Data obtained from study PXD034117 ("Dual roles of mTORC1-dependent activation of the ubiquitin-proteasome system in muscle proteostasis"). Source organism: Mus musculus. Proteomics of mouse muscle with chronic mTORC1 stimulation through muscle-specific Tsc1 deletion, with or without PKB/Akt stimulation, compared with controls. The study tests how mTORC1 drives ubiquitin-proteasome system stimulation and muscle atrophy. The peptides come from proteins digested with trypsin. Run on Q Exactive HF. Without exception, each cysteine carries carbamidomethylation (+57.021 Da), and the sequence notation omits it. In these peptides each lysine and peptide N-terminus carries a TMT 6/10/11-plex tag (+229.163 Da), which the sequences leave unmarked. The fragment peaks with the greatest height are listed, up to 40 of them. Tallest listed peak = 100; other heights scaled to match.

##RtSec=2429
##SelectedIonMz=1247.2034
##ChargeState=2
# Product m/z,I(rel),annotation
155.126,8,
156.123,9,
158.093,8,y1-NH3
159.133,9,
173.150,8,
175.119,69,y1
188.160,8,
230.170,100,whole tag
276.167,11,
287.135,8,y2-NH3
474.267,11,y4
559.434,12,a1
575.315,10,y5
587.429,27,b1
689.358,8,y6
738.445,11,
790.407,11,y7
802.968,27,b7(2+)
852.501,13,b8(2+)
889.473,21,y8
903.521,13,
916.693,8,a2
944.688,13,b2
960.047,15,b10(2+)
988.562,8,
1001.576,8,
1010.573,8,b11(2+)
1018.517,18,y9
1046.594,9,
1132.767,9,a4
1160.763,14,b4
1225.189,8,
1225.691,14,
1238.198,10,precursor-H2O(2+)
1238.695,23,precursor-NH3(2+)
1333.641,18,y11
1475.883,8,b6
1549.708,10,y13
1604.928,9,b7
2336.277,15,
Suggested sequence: KKSEWEEVTNTAVER
Assignment confidence: almost certain
PTMs: only the fixed ones | Formula: C101[13C]12H184N25[15N]3O34 | Calculated mass: 2492.3843 Da | Error: +3.2 ppm | Bond coverage: 10 of 14 | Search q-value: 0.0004 | Source protein: Titin (Ttn, A2ASS6) | Residues: 17331-17345 | Protein's organism: Mus musculus | Order taken from the database: S3-E4, W5-E6, A12-E14